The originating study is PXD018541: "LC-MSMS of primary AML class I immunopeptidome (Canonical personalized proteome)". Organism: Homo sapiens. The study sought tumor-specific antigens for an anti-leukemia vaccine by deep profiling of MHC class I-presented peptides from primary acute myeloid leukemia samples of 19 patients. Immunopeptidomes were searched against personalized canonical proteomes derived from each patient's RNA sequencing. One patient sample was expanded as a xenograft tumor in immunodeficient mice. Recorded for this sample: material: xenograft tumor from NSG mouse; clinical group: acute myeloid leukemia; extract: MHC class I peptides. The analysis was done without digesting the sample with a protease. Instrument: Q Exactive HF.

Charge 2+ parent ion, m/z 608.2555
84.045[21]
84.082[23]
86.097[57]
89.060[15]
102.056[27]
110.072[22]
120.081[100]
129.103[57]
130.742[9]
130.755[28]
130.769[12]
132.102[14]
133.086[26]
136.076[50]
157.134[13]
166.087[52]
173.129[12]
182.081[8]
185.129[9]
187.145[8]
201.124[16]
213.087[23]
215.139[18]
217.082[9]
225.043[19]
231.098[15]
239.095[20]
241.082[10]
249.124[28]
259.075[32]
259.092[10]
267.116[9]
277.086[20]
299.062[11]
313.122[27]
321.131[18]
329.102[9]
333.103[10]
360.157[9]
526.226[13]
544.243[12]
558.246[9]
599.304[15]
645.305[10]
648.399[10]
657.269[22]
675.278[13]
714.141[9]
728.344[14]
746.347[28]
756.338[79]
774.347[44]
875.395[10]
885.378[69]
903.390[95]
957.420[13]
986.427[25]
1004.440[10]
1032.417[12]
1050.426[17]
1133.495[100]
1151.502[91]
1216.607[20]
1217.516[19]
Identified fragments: 166.087 -> y1, 313.122 -> y2, 957.420 -> y7, 259.092 -> b2, 544.243 -> b4, 675.278 -> b5, 774.347 -> b6, 903.390 -> b7, 1050.426 -> b8, 249.124 -> y2-CH4SO, 241.082 -> b2-H2O, 526.226 -> b4-H2O, 657.269 -> b5-H2O, 756.338 -> b6-H2O, 885.378 -> b7-H2O, 986.427 -> b8-CH4SO, 1032.417 -> b8-H2O, 102.056 -> a1, 231.098 -> a2, 746.347 -> a6, 875.395 -> a7, 360.157 -> internal MVE, 84.045 -> Imm-E-H2O, 120.081 -> Imm-F
Candidates, best first:
* EEERMVEM[Oxidation]F: high, 99%
Modifications: oxidation on M8; Chemical formula: C50H78N12O19S2; Monoisotopic mass: 1214.4948 Da; Mass error: +1.4 ppm; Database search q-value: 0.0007; Protein: Kinetochore protein Spc25 (SPC25, Q9HBM1); Observed mass: 1214.496 Da; Order not fixed by the main ion series: E3-R4